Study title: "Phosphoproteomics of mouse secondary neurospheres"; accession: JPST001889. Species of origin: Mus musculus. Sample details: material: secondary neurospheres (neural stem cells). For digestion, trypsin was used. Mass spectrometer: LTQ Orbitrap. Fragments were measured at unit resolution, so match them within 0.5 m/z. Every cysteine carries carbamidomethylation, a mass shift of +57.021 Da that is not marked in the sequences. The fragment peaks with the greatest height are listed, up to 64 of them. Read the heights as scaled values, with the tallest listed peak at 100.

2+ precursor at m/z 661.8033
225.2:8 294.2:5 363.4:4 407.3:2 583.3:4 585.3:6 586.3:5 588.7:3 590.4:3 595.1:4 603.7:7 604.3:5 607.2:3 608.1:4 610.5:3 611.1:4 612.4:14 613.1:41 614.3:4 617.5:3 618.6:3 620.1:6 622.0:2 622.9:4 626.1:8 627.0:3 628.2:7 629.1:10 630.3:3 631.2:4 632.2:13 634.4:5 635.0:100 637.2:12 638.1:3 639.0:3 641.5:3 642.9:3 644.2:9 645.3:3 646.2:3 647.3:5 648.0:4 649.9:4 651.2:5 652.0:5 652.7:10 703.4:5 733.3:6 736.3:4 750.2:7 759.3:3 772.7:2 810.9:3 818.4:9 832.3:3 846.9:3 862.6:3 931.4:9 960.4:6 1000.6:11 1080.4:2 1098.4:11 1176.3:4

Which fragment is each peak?
225.2 (b2+); 294.2 (b3-H3PO4+); 590.4 (y5+); 613.1 (precursor-H3PO4++); 620.1 (b5+); 652.7 (precursor-H2O++); 703.4 (y6+); 733.3 (b6+); 818.4 (y7+); 931.4 (y8+); 960.4 (b8+); 1000.6 (y9-H3PO4+); 1080.4 (y9-H2O+); 1098.4 (y9+)

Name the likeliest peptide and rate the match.
SHS[Phospho]LDLNISEK
ID confidence: 98%

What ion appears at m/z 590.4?
m/z 590.4 represents y5+, namely the last 5 residues (NISEK), charge 1+.

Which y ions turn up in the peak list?
y5, y6, y7, y8 and y9.

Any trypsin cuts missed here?
No missed sites.

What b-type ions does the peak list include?
b2, b5, b6 and b8.